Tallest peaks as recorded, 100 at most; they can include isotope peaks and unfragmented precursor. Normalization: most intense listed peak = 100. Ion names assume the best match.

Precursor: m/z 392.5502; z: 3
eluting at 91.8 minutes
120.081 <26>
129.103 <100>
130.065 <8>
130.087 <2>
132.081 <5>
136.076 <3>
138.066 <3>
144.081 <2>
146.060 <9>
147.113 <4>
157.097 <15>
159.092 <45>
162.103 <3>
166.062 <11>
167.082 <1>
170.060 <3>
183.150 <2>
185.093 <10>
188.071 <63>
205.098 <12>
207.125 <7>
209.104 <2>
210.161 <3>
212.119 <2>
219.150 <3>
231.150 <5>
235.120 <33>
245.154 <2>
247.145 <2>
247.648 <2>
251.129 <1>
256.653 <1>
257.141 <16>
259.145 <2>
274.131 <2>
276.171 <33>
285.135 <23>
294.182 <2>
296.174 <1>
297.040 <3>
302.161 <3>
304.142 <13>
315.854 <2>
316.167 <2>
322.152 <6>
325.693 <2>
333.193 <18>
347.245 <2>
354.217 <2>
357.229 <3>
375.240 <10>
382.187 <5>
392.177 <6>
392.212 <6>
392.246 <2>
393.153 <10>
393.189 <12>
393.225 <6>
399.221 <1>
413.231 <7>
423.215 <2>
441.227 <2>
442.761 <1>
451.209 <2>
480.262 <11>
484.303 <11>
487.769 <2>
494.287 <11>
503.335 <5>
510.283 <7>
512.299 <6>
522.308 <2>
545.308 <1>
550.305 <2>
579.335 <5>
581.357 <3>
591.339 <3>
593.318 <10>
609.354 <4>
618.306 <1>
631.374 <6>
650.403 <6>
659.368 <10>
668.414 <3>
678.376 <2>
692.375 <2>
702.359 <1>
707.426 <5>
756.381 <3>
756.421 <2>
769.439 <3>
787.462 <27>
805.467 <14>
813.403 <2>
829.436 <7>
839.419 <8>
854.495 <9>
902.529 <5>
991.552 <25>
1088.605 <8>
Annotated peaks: 205.098 [y(1) +W]; 333.193 [y(2) +K]; 480.262 [y(3) +F]; 579.335 [y(4) +V]; 707.426 [y(5) +K]; 354.217 [y(5)^2]; 854.495 [y(6) +F]; 991.552 [y(7) +H]; 1088.605 [y(8) +P]; 185.093 [b(2) +SP]; 322.152 [b(3) +H]; 316.167 [y(2)-17]; 487.769 [y(7)-17^2]; 167.082 [b(2)-18]; 304.142 [b(3)-18]; 451.209 [b(4)-18]; 678.376 [b(6)-18]; 157.097 [a(2)]; 375.240 [int. FKV]; 382.187 [int. PHF]; 413.231 [int. HFK]; 503.335 [int. KVFK]; 510.283 [int. PHFK]; 512.299 [int. HFKV]; 522.308 [int. FKVF]; 609.354 [int. PHFKV]; 756.421 [int. PHFKVF]; 120.081 [imm F]; 159.092 [imm W]
Plausible peptides:
- SPHFKVFKW (0.99)
Molecular formula: C60H82N14O11 | Matched intensity: 32% | Bond coverage: 8 of 8 | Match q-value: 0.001 | Taxon: Homo sapiens | Neutral mass: 1174.629 Da | Residues whose order the peaks leave open: none

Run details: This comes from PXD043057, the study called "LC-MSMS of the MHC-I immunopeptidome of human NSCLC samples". Sample from Homo sapiens. The experiment did not involve protease digestion of the sample. Instrument | orbitrap.